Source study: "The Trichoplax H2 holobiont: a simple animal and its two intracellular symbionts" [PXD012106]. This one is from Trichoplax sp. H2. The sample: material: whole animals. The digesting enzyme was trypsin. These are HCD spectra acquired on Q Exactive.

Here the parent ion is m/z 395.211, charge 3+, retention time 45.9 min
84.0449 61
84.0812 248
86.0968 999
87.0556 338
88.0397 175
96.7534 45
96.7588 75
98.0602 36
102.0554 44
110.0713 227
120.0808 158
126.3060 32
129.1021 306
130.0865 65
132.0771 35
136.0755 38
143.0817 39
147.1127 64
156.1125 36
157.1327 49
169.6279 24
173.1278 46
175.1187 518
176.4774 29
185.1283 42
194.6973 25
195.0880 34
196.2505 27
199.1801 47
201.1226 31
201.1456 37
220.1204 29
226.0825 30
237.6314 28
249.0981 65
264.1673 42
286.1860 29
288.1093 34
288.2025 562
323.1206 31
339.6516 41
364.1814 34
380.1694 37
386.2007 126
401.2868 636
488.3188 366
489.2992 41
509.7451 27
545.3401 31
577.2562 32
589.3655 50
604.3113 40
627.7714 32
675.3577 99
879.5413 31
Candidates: {"NQHTNTSLIR": 0.98}
Mods: none
Bonds covered: 6 of 9
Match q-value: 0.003
From protein: Large ribosomal subunit protein eL33 (TRIADDRAFT_35944, B3RTX8)
Protein positions: 22-31
Residues the ladder does not order: N1-H3, T4-N5
Fragment annotation: imm(Q-NH3) (84.0449); imm(L/I) (86.0968); a1 (87.0556); imm(H) (110.0713); internal SL-CO (173.1278); y1 (175.1187); internal SL (201.1226); y3 2+ (201.1456); b2-NH3 (226.0825); y2 (288.2025); b6-H2O 2+ (339.6516); b3 (380.1694); y3 (401.2868); y4 (488.3188); y5 (589.3655)